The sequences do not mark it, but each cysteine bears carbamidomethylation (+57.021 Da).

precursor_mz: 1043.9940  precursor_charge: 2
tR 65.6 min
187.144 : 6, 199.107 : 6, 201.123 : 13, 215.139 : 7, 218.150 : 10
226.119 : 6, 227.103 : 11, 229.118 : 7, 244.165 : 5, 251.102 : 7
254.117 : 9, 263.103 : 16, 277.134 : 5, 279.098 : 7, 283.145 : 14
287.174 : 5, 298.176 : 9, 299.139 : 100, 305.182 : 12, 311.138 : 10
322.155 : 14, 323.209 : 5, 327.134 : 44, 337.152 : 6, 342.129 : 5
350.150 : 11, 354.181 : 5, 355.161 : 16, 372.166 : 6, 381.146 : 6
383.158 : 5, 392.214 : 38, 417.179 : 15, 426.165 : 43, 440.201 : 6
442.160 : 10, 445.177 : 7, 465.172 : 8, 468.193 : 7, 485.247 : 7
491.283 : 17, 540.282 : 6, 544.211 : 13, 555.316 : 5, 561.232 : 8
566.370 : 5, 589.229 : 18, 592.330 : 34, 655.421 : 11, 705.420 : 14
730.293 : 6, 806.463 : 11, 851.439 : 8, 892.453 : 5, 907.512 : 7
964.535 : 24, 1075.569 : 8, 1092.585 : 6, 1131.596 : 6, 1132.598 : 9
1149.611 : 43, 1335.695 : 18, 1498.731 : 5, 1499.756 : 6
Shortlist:
1. YYFDYWGQGTTLTVSSAK | 50%
2. YYFDYWGQGTTITVSSAK | 50%
Labelled peaks, taking the likeliest candidate:
- 187.14: int(TL-CO)
- 201.12: y2-NH3
- 215.14: int(TL)
- 218.15: y2
- 251.10: int(DY-CO)
- 263.10: int(FD)
- 279.10: int(DY)
- 283.15: int(YF-CO)
- 287.17: y3-H2O
- 299.14: a2
- 305.18: y3
- 311.14: int(YF)
- 322.16: int(YW-CO)
- 327.13: b2
- 350.15: int(YW)
- 372.17: int(WGQ)
- 392.21: y4
- 426.17: int(YFD)
- 491.28: y5
- 561.23: a4
- 589.23: b4
- 592.33: y6
- 705.42: y7
- 806.46: y8
- 907.51: y9
- 964.54: y10
- 1075.57: y11-NH3
- 1092.59: y11
- 1131.60: y12-H2O
- 1149.61: y12
- 1335.70: y13

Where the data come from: Proteolysis: trypsin. Instrument and fragmentation method: Q Exactive, HCD.